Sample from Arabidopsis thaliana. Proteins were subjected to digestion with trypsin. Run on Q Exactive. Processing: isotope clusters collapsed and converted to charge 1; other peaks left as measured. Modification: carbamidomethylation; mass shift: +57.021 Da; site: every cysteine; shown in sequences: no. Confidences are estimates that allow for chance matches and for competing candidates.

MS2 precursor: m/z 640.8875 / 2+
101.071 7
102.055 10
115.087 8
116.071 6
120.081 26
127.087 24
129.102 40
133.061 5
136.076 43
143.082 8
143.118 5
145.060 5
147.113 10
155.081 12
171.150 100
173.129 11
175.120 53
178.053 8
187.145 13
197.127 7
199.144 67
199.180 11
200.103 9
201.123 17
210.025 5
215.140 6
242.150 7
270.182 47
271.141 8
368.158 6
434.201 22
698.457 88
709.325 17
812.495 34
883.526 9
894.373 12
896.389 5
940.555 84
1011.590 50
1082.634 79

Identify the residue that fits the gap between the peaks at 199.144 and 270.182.
Here the gap is 71.038, a match for alanine (A) with its residue mass of 71.037.

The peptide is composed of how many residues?
It has 13 residues.

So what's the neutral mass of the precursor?
1279.760 Da, the result of (m/z minus 1.00728) times 2.

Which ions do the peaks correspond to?
175.120 = y1 +R | 698.457 = y6 | 812.495 = y7 +N | 883.526 = y8 +A | 940.555 = y9 +G | 1011.590 = y10 +A | 1082.634 = y11 +A | 199.144 = b2 +VV | 270.182 = b3 +A | 171.150 = a2 | 115.087 = internal AA-CO | 143.082 = internal AA | 187.145 = internal IT-CO | 197.127 = internal PV | 200.103 = internal AAG | 215.140 = internal IT | 242.150 = internal VAA | 271.141 = internal AAGA

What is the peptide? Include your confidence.
VVAAGANPVLITR [high]

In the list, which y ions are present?
y1, y6, y7, y8, y9, y10 and y11.

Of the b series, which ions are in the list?
b2 and b3.

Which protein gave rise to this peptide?
Chaperonin 60 subunit beta 1, chloroplastic (CPN60B1, P21240), residues 161 to 173; number of other genes with the same peptide: 7.

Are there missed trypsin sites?
There are none.